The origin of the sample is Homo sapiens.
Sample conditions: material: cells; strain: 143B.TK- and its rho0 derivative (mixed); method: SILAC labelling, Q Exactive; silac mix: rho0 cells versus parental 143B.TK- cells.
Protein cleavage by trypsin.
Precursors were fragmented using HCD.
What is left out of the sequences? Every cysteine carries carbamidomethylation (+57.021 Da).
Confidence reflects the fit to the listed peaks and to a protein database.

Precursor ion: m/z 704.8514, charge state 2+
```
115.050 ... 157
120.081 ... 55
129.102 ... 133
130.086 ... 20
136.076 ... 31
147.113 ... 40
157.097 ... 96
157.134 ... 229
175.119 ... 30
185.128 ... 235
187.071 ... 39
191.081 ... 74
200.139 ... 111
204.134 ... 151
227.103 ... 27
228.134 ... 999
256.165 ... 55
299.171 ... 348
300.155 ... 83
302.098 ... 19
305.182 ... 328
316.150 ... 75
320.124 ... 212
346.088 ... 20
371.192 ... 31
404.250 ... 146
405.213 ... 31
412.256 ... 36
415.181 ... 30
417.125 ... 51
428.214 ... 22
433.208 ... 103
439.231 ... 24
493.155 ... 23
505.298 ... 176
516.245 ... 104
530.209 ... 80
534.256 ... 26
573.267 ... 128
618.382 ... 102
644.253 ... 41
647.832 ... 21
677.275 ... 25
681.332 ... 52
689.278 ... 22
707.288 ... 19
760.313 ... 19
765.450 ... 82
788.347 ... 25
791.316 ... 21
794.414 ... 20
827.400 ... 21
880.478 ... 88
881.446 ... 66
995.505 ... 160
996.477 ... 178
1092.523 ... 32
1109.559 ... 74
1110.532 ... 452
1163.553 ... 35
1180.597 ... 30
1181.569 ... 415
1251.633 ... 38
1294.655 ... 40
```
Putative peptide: [Carbamyl]-ALADDDFLTVTGK, 99%
PTMs: carbamylation on the N-terminus
Theoretical neutral mass: 1407.6882 Da
Mass error: +0.1 ppm
Matched intensity: 73%
Source protein: DNA replication licensing factor MCM4 (MCM4, P33991)
Location: 846-858
Taxon: Homo sapiens
Precursor neutral mass: 1407.688 Da
Fragment assignments: 115.050 -> b1; 120.081 -> imm F; 129.102 -> y1-H2O; 130.086 -> y1-NH3; 147.113 -> y1; 157.134 -> internal LA-CO; 185.128 -> internal LA; 187.071 -> internal AD; 200.139 -> a2; 204.134 -> y2; 228.134 -> b2; 299.171 -> b3; 300.155 -> internal LAD; 302.098 -> internal ADD; 305.182 -> y3; 346.088 -> internal DDD; 404.250 -> y4; 415.181 -> internal LADD; 417.125 -> internal ADDD; 493.155 -> internal DDDF; 505.298 -> y5; 618.382 -> y6; 644.253 -> b6; 647.832 -> y12^2+; 765.450 -> y7; 791.316 -> b7; 880.478 -> y8; 995.505 -> y9; 1092.523 -> y10-H2O; 1110.532 -> y10; 1163.553 -> y11-H2O; 1181.569 -> y11; 1294.655 -> y12